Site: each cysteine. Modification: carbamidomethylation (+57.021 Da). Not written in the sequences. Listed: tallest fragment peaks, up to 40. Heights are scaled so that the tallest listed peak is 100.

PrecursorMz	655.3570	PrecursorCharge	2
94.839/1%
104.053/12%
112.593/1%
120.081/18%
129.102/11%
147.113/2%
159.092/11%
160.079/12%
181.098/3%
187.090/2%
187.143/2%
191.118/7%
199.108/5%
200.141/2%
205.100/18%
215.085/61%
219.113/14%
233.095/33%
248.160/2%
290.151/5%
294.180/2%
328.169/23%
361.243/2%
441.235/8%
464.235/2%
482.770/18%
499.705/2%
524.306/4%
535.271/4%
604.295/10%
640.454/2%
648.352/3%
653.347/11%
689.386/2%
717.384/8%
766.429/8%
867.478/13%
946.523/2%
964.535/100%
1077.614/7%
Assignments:
- 147.113: y1
- 248.160: y2
- 361.243: y3
- 524.306: y4
- 653.347: y5
- 766.429: y6
- 867.478: y7
- 964.535: y8
- 482.770: y8^2
- 1077.614: y9
- 233.095: b2
- 129.102: y1-18
- 946.523: y8-18
- 215.085: b2-18
- 328.169: b3-18
- 205.100: a2
- 181.098: int PT-18
- 199.108: int PT
- 441.235: int PTIE
- 604.295: int PTIEY
- 717.384: int PTIEYL
- 104.053: immonium M
Sequences that fit:
1) MTIPTIEYLTK, 0.99
Monoisotopic mass: 1308.6999 Da | Backbone bonds with an ion: 9 of 10 | From protein: Phosphoglycerate kinase (pgk, A0A060HG26) | Neutral mass: 1308.699 Da

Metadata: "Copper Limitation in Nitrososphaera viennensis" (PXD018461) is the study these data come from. The analysed material came from Nitrososphaera viennensis EN76. Cleaved with trypsin. The instrument in this experiment was Q Exactive Plus. Multiply charged fragments may be listed at their singly charged m/z, since the data were charge-deconvoluted.